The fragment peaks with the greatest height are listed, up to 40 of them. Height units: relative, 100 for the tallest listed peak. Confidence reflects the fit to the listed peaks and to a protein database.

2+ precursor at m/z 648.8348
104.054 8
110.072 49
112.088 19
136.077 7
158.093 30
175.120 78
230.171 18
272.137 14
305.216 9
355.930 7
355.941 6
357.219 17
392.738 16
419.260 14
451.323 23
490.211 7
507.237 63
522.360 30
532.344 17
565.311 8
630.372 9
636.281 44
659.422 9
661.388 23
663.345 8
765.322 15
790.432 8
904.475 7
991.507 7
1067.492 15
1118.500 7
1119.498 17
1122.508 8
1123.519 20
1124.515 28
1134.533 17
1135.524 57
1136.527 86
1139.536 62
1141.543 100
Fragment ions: 175.120 y1+ | 507.237 y5+ | 636.281 y6+ | 158.093 y1-NH3+ | 661.388 b3+ | 112.088 R-NH3 immonium | 532.344 b2+ | 765.322 y7+ | 419.260 b1+ | 305.216 whole tag | 790.432 b4+ | 104.054 M immonium | 904.475 b6+ | 490.211 y5-NH3+ | 991.507 b7+
Peptide: (+304.21)-NLEEGGSMR (confidence 99%)
Mods: a TMTpro tag on the N-terminus
Elemental formula: C46[13C]7H90N14[15N]2O19S
Error: +6.6 ppm
Bonds covered: 7 of 8
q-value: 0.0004
Species: Mus musculus
Measured neutral mass: 1295.655 Da

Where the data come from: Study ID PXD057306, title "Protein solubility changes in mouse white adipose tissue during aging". Taxonomy: Mus musculus. The study examines how protein solubility (the insoluble proteome) changes in mouse white adipose tissue with aging. Soluble and insoluble tissue fractions were labeled with 18-plex TMT, pooled into one mix, and analyzed as a series of basic pH reverse phase fractions. Tissue fractions run on short SDS gels, in-gel trypsin digestion, 18-plex TMT labeling, pooling, basic pH reverse phase fractionation; nano C18 90 min gradient, Q Exactive HF data-dependent HCD MS/MS. The sample: run type: fraction series; material: white adipose tissue; fraction: basic pH reverse phase fraction 12. The peptides come from proteins digested with trypsin. The spectra come from Q Exactive HF, and fragmentation was by HCD.